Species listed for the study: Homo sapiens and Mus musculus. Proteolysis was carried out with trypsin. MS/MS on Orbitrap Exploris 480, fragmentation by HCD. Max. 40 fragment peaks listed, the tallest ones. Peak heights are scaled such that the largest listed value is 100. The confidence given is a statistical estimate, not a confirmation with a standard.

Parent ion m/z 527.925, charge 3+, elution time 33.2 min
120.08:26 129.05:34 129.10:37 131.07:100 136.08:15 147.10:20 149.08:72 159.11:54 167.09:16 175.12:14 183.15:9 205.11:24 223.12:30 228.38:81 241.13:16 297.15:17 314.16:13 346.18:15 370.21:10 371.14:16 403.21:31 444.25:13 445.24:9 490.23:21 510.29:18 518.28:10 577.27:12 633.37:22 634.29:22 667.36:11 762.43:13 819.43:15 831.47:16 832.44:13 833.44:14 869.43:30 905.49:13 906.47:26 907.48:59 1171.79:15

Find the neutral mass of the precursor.
The calculation (m/z − 1.00728) × 3 returns 1580.753 Da.

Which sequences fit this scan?
YRSLLEGEGSSGGGGR (prob. 0.99)

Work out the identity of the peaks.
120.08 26 ?
129.05 34 ?
129.10 37 ?
131.07 100 ?
136.08 15 Imm-Y
147.10 20 ?
149.08 72 ?
159.11 54 ?
167.09 16 ?
175.12 14 y1
183.15 9 ?
205.11 24 ?
223.12 30 ?
228.38 81 ?
241.13 16 ?
297.15 17 ?
314.16 13 ?
346.18 15 y4
370.21 10 ?
371.14 16 ?
403.21 31 y5
444.25 13 ?
445.24 9 ?
490.23 21 y6
510.29 18 ?
518.28 10 ?
577.27 12 y7
633.37 22 b5
634.29 22 y8
667.36 11 ?
762.43 13 ?
819.43 15 b7
831.47 16 ?
832.44 13 ?
833.44 14 ?
869.43 30 ?
905.49 13 ?
906.47 26 ?
907.48 59 ?
1171.79 15 ?